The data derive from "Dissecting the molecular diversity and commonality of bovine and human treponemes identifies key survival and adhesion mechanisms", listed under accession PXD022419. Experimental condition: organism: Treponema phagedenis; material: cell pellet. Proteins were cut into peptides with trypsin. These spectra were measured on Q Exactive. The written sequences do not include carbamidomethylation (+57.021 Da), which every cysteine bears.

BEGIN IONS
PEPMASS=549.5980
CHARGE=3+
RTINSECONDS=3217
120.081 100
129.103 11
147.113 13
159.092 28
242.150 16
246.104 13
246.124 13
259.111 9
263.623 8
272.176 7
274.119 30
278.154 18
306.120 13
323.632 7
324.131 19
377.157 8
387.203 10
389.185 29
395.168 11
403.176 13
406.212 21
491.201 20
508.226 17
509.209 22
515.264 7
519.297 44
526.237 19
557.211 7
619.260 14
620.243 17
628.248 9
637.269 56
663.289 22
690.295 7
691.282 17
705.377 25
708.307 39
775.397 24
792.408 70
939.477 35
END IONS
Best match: EGHANQAFSWLQMK
Reliability: 0.99
PTMs: none | Formula: C73H107N21O21S | Calculated mass: 1645.7671 Da | Cleavages seen: 11 of 13 | Observed mass: 1645.772 Da | Order not fixed by the main ion series: E1-H3
Assigned peaks: y(1) at 147.113, y(2) at 278.154, y(3) at 406.212, y(4) at 519.297, y(5) at 705.377, y(6) at 792.408, y(7) at 939.477, b(3) at 324.131, b(4) at 395.168, b(5) at 509.209, b(6) at 637.269, b(7) at 708.307, y(1)-H2O at 129.103, y(3)-NH3 at 389.185, b(3)-H2O at 306.120, b(4)-H2O at 377.157, b(5)-H2O at 491.201, b(5)-H2O++ at 246.104, b(6)-H2O at 619.260, b(6)-NH3 at 620.243, b(7)-H2O at 690.295, b(7)-NH3 at 691.282, LQ internal at 242.150, SW-CO internal at 246.124, SW internal at 274.119, SWL internal at 387.203, SWLQ internal at 515.264, immonium F at 120.081, immonium W at 159.092